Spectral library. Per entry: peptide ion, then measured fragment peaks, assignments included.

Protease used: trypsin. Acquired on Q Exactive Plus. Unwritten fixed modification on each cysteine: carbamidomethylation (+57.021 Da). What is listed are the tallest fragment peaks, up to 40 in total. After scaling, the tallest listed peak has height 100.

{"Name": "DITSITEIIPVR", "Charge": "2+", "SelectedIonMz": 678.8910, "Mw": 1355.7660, "peaks": {"102.055": [6, "Imm-E"], "120.081": 16, "136.075": 7, "147.112": 2, "171.076": [6, "int(TS-18)"], "175.119": [12, "y1"], "187.070": 3, "187.107": 7, "189.086": [8, "int(TS)"], "199.108": 6, "201.104": 2, "201.123": [68, "a2"], "215.138": [5, "int(IT)"], "227.102": 41, "229.118": [37, "b2"], "231.097": [2, "int(TE)"], "233.164": 10, "284.159": 9, "302.171": [5, "a3"], "312.155": [8, "b3-18"], "330.164": [13, "b3"], "354.213": [8, "y3-17"], "371.198": 3, "371.239": [45, "y3"], "381.175": 24, "399.187": [30, "b4-18"], "417.196": [3, "b4"], "453.197": 41, "484.326": [21, "y4"], "512.271": [9, "b5-18"], "597.407": [27, "y5"], "715.404": 7, "726.449": [27, "y6"], "742.361": [5, "b7-18"], "827.497": [100, "y7"], "940.577": [18, "y8"], "1027.611": [26, "y9"], "1095.551": 2, "1096.552": 5, "1128.662": [21, "y10"]}}
Probability: 0.99